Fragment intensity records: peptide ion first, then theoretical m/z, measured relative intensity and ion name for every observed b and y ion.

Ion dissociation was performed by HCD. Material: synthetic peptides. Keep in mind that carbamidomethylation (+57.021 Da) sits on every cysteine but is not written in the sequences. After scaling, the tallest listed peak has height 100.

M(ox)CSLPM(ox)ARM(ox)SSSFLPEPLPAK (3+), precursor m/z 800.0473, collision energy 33
315.2027 / 100 "y3"
751.4349 / 49 "y7"
308.0733 / 48 "b2"
525.3395 / 45 "y5"
945.9763 / 35 "y17++"
395.1053 / 31 "b3"
147.1128 / 19 "y1"
1046.0343 / 16 "y19++"
218.1499 / 11 "y2"
864.5189 / 7 "y8"
376.2211 / 7 "y7++"
1002.5182 / 7 "y18++"
428.2867 / 5 "y4"
1011.5873 / 4 "y9"
508.1894 / 4 "b4"
788.4136 / 4 "y14++"

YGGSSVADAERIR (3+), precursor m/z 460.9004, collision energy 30
609.3153 / 100 "y12++"
580.8046 / 38 "y11++"
322.6956 / 15 "y5++"
508.7778 / 11 "y9++"
221.0921 / 10 "b2"
552.2938 / 8 "y10++"
175.1190 / 6 "y1"
415.7276 / 5 "y7++"
465.2618 / 5 "y8++"
644.3839 / 2 "y5"
278.1135 / 2 "b3"
444.3041 / 2 "y3"
380.2090 / 1 "y6++"
830.4479 / 1 "y7"
288.2030 / 1 "y2"
222.6557 / 1 "y3++"
759.4108 / 1 "y6"
573.3467 / 1 "y4"
365.1456 / 1 "b4"
1016.5483 / 1 "y9"
929.5163 / 1 "y8"

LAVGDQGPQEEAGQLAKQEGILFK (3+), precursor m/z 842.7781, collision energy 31
185.1284 / 100 "b2"
972.0153 / 83 "y18++"
943.5045 / 51 "y17++"
1122.0687 / 45 "y21++"
294.1812 / 44 "y2"
407.2653 / 38 "y3"
1033.6040 / 26 "y9"
1331.7682 / 25 "y12"
962.5670 / 25 "y8"
577.3708 / 22 "y5"
147.1128 / 21 "y1"
834.4720 / 19 "y7"
1146.6881 / 19 "y10"
830.9489 / 17 "y15++"
1402.8053 / 16 "y13"
706.4134 / 16 "y6"
766.4276 / 14 "y14++"
284.1969 / 13 "b3"
701.9062 / 12 "y13++"
1036.0446 / 12 "y19++"
1531.8479 / 11 "y14"
1171.6030 / 10 "y22++"
1093.5580 / 8 "y20++"
456.2453 / 7 "b5"
666.3877 / 7 "y12++"
481.7871 / 5 "y8++"
341.2183 / 5 "b4"
894.9781 / 5 "y16++"
1660.8905 / 5 "y15"
1274.7467 / 5 "y11"
520.3494 / 5 "y4"
517.3057 / 4 "y9++"
584.3038 / 4 "b6"
995.4792 / 3 "b10"
641.3253 / 3 "b7"
1207.1216 / 3 "y23++"

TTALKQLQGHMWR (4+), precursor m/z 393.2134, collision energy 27
456.5837 / 100 "y11+++"
592.3113 / 89 "y9++"
490.2662 / 66 "y12+++"
492.2387 / 53 "y3"
432.9046 / 51 "y10+++"
686.3192 / 49 "y5"
395.2100 / 35 "y9+++"
648.8533 / 31 "y10++"
361.1983 / 30 "y2"
464.2345 / 28 "y7++"
528.2638 / 26 "y8++"
203.1026 / 21 "b2"
814.3777 / 21 "y6"
175.1190 / 18 "y1"
315.1525 / 17 "y4++"
927.4618 / 16 "y7"
629.2977 / 14 "y4"
343.6632 / 14 "y5++"
407.6925 / 8 "y6++"
684.3719 / 7 "y11++"
1055.5204 / 7 "y8"
246.6230 / 3 "y3++"
309.8254 / 2 "y7+++"
274.1397 / 2 "b3"
322.1923 / 1 "b6++"

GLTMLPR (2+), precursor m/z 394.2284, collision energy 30
617.3439 / 100 "y5"
385.2558 / 61 "y3"
516.2963 / 57 "y4"
272.1717 / 40 "y2"
175.1190 / 28 "y1"
171.1128 / 22 "b2"
258.6518 / 1 "y4++"

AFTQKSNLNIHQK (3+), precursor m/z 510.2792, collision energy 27
655.8624 / 100 "y11++"
219.1128 / 17 "b2"
639.3573 / 13 "y5"
729.3966 / 12 "y12++"
541.3093 / 12 "y9++"
412.2303 / 9 "y3"
605.3386 / 9 "y10++"
525.3143 / 6 "y4"
953.5163 / 6 "y8"
1081.6113 / 4 "y9"
275.1714 / 4 "y2"
777.3890 / 4 "b7"
147.1128 / 3 "y1"
477.2618 / 3 "y8++"
752.4413 / 2 "y6"
866.4843 / 2 "y7"
376.7243 / 2 "y6++"
691.8624 / 2 "b12++"
627.8331 / 1 "b11++"
320.1605 / 1 "b3"
1004.5160 / 1 "b9"
890.4730 / 1 "b8"
663.3461 / 1 "b6"
263.1608 / 1 "y4++"
502.7616 / 1 "b9++"
445.7402 / 1 "b8++"

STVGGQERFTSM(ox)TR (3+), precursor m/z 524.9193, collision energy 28
643.3013 / 100 "y11++"
692.8355 / 79 "y12++"
614.7906 / 14 "y10++"
189.0870 / 12 "b2"
743.3594 / 2 "y13++"
175.1190 / 2 "y1"
457.7293 / 1 "y7++"
586.2798 / 1 "y9++"
510.2341 / 1 "y4"
345.1768 / 1 "b4"
288.1554 / 1 "b3"

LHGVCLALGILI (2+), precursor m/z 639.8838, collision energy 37
921.4975 / 100 "b9"
245.1860 / 51 "y2"
1034.5815 / 43 "b10"
751.3920 / 39 "b7"
680.3549 / 23 "b6"
864.4760 / 18 "b8"
132.1019 / 16 "y1"
251.1503 / 15 "b2"
567.2708 / 14 "b5"
308.1717 / 14 "b3"
407.2401 / 7 "b4"
376.1996 / 6 "b7++"
340.6811 / 6 "b6++"
461.2524 / 5 "b9++"
1147.6656 / 3 "b11"

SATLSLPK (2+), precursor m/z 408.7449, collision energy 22
658.4134 / 100 "y6"
159.0764 / 48 "b2"
444.2816 / 30 "y4"
557.3657 / 25 "y5"
244.1656 / 23 "y2"
329.7103 / 15 "y6++"
260.1241 / 11 "b3"
729.4505 / 5 "y7"
357.2496 / 4 "y3"
147.1128 / 3 "y1"
365.2289 / 2 "y7++"
373.2082 / 1 "b4"
460.2402 / 1 "b5"
279.1865 / 1 "y5++"
573.3243 / 1 "b6"
670.3770 / 1 "b7"

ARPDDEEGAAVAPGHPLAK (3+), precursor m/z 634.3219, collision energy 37
1012.4330 / 100 "b10"
719.4199 / 92 "y7"
428.2867 / 79 "y4"
941.3959 / 54 "b9"
870.3588 / 51 "b8"
790.4570 / 46 "y8"
360.2136 / 34 "y7++"
435.6830 / 32 "b8++"
471.2016 / 31 "b9++"
555.2521 / 19 "b5"
684.2947 / 17 "b6"
622.3671 / 16 "y6"
218.1499 / 14 "y2"
889.5254 / 12 "y9"
813.3373 / 11 "b7"
506.7202 / 10 "b10++"
1111.5015 / 10 "b11"
147.1128 / 9 "y1"
960.5625 / 8 "y10"
1182.5386 / 8 "b12"
565.3456 / 7 "y5"
407.1723 / 7 "b7++"
440.2252 / 7 "b4"
228.1455 / 6 "b2"
395.7321 / 6 "y8++"
331.2340 / 3 "y3"
556.2543 / 3 "b11++"
283.1765 / 2 "y5++"
1088.6211 / 2 "y12"

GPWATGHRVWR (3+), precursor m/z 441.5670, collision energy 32
584.8098 / 100 "y9++"
491.7701 / 73 "y8++"
456.2516 / 23 "y7++"
155.0815 / 18 "b2"
175.1190 / 12 "y1"
405.7277 / 6 "y6++"
341.1608 / 4 "b3"
460.2667 / 3 "y3"
377.2170 / 3 "y5++"
361.1983 / 2 "y2"
633.3362 / 1 "y10++"
308.6875 / 1 "y4++"
412.1979 / 1 "b4"
911.4958 / 1 "y7"
810.4482 / 1 "y6"
616.3678 / 1 "y4"

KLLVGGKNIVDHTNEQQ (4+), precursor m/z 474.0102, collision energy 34
147.0764 / 100 "y1"
497.2877 / 22 "b14+++"
540.3019 / 22 "b15+++"
355.2704 / 20 "b3"
454.3388 / 15 "b4"
242.1863 / 15 "b2"
696.4767 / 14 "b7"
569.3531 / 11 "b11++"
462.3055 / 11 "b9++"
405.7634 / 10 "b8++"
809.9492 / 10 "b15++"
637.8826 / 10 "b12++"
745.4279 / 8 "b14++"
459.2734 / 6 "b13+++"
425.5908 / 6 "b12+++"
568.3817 / 4 "b6"
511.3603 / 3 "b5"
688.4064 / 3 "b13++"
582.9881 / 2 "b16+++"
511.8397 / 2 "b10++"
275.1350 / 2 "y2"

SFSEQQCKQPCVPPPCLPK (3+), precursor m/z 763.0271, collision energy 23
808.4386 / 100 "y7"
404.7229 / 36 "y7++"
582.7988 / 25 "y10++"
1123.4836 / 19 "b9"
740.3214 / 19 "b12++"
690.7872 / 12 "b11++"
711.3858 / 10 "y6"
1026.9868 / 9 "y17++"
1164.5905 / 9 "y10"
907.5070 / 9 "y8"
1479.6355 / 8 "b12"
790.8909 / 6 "y13++"
562.2455 / 6 "b9++"
235.1077 / 6 "b2"
854.9202 / 5 "y14++"
918.9495 / 4 "y15++"
995.4251 / 4 "b8"
707.2995 / 3 "b6"
610.7719 / 3 "b10++"
579.2409 / 3 "b5"
614.3331 / 3 "y5"
710.8756 / 3 "y12++"
1067.5376 / 2 "y9"
983.4708 / 2 "y16++"
244.1656 / 2 "y2"
322.1397 / 2 "b3"
867.3301 / 1 "b7"
788.8478 / 1 "b13++"
1380.5671 / 1 "b11"
356.1965 / 1 "y6++"
451.1823 / 1 "b4"
965.9159 / 1 "b16++"
147.1128 / 1 "y1"